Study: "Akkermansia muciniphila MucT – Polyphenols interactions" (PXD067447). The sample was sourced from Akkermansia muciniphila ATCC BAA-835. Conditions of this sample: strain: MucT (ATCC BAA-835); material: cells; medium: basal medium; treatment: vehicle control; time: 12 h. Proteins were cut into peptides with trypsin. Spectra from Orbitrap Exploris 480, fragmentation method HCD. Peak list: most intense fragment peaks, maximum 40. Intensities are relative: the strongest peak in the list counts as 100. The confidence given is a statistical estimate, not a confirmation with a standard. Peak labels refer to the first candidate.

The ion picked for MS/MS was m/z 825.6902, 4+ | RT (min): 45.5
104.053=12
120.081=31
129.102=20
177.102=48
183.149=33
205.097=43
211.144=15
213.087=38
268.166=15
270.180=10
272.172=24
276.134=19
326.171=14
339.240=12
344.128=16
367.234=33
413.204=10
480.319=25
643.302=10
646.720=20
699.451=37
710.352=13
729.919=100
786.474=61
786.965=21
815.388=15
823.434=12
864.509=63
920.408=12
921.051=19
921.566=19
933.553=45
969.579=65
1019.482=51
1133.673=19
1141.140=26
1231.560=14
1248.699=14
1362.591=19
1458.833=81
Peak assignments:
mz,ion
729.919,y13++
1458.833,y13+
969.579,y18++
864.509,y16++
786.474,y7+
1019.482,b10+
177.102,a2+
933.553,y8+
205.097,b2+
213.087,internal PD
699.451,y6+
183.149,internal PI-CO
367.234,internal PIGV
120.081,Imm-F
1141.140,y21++
480.319,internal PIGVI
646.720,y18+++
129.102,y1-H2O+
921.051,y17++
1362.591,b13+
276.134,b3+
1133.673,y10+
344.128,internal PDM
211.144,internal PI
815.388,b16++
268.166,internal PIG
1248.699,y11+
1231.560,b12+
326.171,internal PID
104.053,Imm-M
920.408,b9+
413.204,internal PIDS
270.180,internal IGV
Sequences that fit:
* GFATGDENKVPDMPIGVIPIDSIFSPVTRVK | near certain
Modified residues: none | Molecular formula: C149H239N37O45S | Calculated mass: 3298.7271 Da | Precursor mass error: +1.4 ppm | Bonds covered: 15 of 30 | From protein: DNA-directed RNA polymerase subunit alpha (rpoA, B2UL53) | Location: 164-194 | Protein's organism: Akkermansia muciniphila | Stretches of unproven order: G1-F2, T4-K9, P11-D12, V17-I18, P19-I20, S22-I23, P26-K31